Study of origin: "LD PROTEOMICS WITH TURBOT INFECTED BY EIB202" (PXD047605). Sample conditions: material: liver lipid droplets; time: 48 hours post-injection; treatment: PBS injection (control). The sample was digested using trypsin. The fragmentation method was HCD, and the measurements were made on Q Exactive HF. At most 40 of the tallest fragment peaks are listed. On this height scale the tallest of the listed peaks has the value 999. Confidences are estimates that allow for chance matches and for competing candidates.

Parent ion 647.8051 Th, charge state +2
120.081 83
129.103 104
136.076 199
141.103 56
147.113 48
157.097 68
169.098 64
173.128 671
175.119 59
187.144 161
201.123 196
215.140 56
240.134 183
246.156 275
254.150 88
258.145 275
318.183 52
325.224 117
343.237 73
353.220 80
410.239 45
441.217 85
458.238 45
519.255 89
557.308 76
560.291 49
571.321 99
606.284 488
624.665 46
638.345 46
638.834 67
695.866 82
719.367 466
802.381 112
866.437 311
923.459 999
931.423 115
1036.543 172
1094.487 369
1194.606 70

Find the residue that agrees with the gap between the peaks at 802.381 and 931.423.
The separation is 129.042, consistent with glutamate (E) at residue mass 129.043.

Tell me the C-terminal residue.
That is lysine (K).

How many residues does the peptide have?
Length: 10 residues.

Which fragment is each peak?
147.113: y1 +K, 441.217: y3 +MY, 802.381: y6 +DFV, 931.423: y7 +E, 1094.487: y8 +Y, 201.123: b2 +TV, 129.103: y1-H2O, 173.128: a2, 120.081: imm F, 136.076: imm Y

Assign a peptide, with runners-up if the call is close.
TVYEDFVMYK - 99%

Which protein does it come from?
XK-related protein (F2P81_004677, A0A6A4THY0), residues 903 to 912 (shared; other genes: 1).

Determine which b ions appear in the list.
b2.

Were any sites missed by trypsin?
No, none.

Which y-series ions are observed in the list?
y1, y3, y6, y7 and y8.